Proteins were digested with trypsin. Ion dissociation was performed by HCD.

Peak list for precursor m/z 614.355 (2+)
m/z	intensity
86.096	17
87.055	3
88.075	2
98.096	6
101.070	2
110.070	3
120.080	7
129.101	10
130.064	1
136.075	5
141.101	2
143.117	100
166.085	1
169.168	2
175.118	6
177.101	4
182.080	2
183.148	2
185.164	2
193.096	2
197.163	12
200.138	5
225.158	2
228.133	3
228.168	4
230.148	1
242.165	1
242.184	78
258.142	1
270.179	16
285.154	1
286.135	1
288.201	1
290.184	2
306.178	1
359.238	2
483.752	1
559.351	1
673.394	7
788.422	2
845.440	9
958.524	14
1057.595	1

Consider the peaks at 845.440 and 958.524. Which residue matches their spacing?
The step is 113.084; leucine or isoleucine (L/I) has residue mass 113.084 and matches it.

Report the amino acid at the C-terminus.
Arginine, R.

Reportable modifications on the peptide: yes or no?
Yes, the peptide is modified: carbamidomethylation on the N-terminus.

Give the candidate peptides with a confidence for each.
[Carbamidomethyl]-LVLGDNSLAIR
P(correct): 0.90
Lower-ranked matches: none

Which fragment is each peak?
86.096 = imm L/I | 87.055 = imm N | 143.117 = a1 | 175.118 = y1 | 242.184 = a2 | 270.179 = b2 | 286.135 = internal LGD | 288.201 = y2 | 359.238 = y3 | 559.351 = y5 | 673.394 = y6 | 788.422 = y7 | 845.440 = y8 | 958.524 = y9 | 1057.595 = y10

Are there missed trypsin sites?
None.